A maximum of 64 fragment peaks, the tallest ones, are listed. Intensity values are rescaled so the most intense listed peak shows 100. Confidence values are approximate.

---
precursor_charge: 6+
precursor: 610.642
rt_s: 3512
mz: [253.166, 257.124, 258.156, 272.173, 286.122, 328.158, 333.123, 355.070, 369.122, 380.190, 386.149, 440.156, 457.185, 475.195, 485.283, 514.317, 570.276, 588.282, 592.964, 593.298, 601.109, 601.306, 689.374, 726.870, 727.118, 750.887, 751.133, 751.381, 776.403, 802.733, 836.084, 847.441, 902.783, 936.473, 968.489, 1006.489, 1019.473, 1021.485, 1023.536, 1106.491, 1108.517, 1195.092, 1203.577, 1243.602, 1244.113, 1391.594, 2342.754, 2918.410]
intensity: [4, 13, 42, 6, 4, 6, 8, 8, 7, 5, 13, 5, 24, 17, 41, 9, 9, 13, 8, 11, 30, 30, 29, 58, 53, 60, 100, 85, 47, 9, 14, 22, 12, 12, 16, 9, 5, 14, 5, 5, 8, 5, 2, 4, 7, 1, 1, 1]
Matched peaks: y(2) +PR 272.173; y(4)++ +SR 258.156; y(6)++ +ED 380.190; y(14)+++ 592.964; y(19)++ 1203.577; y(19)+++ 802.733; y(24)+++ 968.489; b(4) 333.123; b(6) +AA 475.195; b(7) +I 588.282; y(19)-NH3++ 1195.092; y(20)-H2O++ 1244.113; b(5)-H2O 386.149; b(6)-H2O 457.185; b(7)-H2O 570.276; b(11)-H2O 936.473; internal GGAA 257.124; y(14)+++ M+1 593.298
Potential peptides:
* SMGGAAIAPPTSLVEKDKELPRDFPYEEDSRPR - strong
PTMs: none
Formula: C159H252N44O53S
Theoretical neutral mass: 3657.8097 Da
Explained intensity: 24%
Backbone bonds with an ion: 9 of 32
Taxon: Mus musculus

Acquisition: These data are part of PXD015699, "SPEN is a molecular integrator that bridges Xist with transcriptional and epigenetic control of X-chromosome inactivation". The sample was sourced from Mus musculus. Experimental condition: material: nuclear extract; extract: GFP-trap immunoprecipitate. Protease: trypsin. Acquisition details: instrument Q Exactive HF-X, fragmentation HCD.